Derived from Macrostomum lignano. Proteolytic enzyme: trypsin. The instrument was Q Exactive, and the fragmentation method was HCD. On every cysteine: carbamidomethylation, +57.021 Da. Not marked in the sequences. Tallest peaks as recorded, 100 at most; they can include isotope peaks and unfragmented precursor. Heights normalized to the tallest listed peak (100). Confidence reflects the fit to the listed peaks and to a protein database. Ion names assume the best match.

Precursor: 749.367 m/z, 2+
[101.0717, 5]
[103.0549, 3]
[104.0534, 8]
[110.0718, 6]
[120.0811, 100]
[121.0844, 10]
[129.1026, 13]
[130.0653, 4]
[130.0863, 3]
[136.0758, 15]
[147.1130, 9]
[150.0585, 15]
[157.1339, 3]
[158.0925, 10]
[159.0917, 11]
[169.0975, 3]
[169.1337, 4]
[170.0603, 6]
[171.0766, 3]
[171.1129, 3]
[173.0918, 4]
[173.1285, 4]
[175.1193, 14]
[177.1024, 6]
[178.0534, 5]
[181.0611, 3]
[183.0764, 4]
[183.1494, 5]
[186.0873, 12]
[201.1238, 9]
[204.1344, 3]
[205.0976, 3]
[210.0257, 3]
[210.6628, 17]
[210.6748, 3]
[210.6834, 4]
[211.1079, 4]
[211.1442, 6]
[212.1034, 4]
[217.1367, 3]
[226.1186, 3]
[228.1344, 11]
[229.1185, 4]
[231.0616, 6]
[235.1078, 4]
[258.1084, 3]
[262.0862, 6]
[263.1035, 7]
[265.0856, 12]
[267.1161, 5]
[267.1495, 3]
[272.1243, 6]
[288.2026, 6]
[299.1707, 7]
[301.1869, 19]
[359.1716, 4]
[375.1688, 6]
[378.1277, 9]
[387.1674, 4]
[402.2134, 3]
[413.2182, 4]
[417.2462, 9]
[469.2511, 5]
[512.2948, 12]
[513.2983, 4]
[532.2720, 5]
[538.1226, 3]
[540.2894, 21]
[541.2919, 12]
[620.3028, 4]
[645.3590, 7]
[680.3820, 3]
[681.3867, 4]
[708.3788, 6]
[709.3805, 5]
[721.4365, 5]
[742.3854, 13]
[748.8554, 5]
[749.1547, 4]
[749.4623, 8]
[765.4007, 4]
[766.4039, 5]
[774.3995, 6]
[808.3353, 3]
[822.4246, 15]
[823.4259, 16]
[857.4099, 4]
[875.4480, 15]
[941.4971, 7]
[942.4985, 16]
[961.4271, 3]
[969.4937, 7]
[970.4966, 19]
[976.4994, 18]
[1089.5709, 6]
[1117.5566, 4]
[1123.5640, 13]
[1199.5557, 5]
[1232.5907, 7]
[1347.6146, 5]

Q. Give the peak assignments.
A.
175.12 y1
288.20 y2
417.25 y3
532.27 y4
645.36 y5
774.40 y6
875.45 y7
976.50 y8
1123.56 y9
228.13 b2
375.17 b3
158.09 y1-NH3
211.11 b2-NH3
104.05 imm. M
120.08 imm. F
121.08 imm. F iso1

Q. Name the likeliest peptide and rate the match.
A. LNM[+15.9949]FTTELDELR
Confidence: 99%

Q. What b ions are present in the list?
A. b2 and b3.

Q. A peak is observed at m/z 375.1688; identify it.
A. m/z 375.1688, ion b3, the first 3 residues (LNM), charge 1+.